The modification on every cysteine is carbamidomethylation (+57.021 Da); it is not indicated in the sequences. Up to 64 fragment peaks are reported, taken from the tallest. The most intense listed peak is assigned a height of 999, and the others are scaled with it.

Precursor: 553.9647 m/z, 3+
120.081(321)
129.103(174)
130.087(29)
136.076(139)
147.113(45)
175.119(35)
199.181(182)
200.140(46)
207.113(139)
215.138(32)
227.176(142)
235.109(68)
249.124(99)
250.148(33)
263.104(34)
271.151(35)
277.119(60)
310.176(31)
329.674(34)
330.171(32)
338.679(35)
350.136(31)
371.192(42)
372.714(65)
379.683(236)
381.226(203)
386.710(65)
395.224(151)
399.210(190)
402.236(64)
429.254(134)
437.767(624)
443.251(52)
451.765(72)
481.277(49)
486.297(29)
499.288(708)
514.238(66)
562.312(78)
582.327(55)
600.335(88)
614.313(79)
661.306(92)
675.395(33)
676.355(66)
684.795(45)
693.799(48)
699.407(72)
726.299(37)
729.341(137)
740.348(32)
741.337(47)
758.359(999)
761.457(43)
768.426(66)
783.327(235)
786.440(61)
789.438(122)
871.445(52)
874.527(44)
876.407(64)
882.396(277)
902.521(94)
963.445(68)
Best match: NRYKNILPFDHSR
How sure: very high
Formula: C74H114N24O20 | Calculated monoisotopic mass: 1658.8641 Da | Explained intensity: 46% | Species: Homo sapiens | Measured neutral mass: 1658.872 Da | Stretches of unproven order: N1-R2, Y3-K4, H11-S12
Assignments:
imm F	120.081
imm Y	136.076
y1+	175.119
int(IL-CO)	199.181
int(IL)	227.176
int(FD-CO)	235.109
int(FD)	263.104
b2+	271.151
b5-H2O++	329.674
b5-NH3++	330.171
b5++	338.679
y6++	379.683
b6-NH3++	386.710
b6++	395.224
y3+	399.210
b7-NH3++	443.251
b7++	451.765
y4+	514.238
b4+	562.312
y5+	661.306
b5+	676.355
y6-H2O+	740.348
y6-NH3+	741.337
y6+	758.359
b6+	789.438
y7+	871.445
a7+	874.527
b7+	902.521

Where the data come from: Sample source (organism): Homo sapiens. The peptides come from proteins digested with trypsin. The spectra were recorded with HCD fragmentation.